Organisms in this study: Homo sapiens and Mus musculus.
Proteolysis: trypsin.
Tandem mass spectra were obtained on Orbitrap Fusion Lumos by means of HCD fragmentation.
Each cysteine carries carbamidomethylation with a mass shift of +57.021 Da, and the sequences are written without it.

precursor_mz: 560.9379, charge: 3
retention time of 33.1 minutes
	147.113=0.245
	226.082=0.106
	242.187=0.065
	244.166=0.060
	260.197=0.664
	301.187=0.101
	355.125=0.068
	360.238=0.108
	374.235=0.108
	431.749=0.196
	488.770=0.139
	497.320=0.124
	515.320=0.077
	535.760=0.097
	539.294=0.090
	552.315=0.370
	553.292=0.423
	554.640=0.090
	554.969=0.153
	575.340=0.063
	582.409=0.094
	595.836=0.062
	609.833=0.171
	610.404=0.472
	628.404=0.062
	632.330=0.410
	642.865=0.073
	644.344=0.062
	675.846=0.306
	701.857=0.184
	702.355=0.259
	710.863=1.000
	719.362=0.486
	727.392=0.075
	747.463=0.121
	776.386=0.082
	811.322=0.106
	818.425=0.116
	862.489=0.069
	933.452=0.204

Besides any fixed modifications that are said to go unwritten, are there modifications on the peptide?
Nope.

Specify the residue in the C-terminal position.
Lysine, i.e. K.

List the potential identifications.
1. ENSSCGRFDITIGPK	0.99

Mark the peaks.
147.113 = y1 | 244.166 = y2 | 301.187 = y3 | 515.320 = y5 | 628.404 = y6 | 552.315 = y10^2 | 632.330 = y11^2 | 675.846 = y12^2 | 719.362 = y13^2 | 776.386 = y14^2 | 226.082 = b2-H2O
Looks chimeric with: LRNLLHDNELSDLK, charge 3, m/z 560.64; its peaks: 260.197 = y2 | 497.320 = b4 | 575.340 = y5 | 610.404 = b5 | 747.463 = b6 | 818.425 = y7 | 862.489 = b7 | 933.452 = y8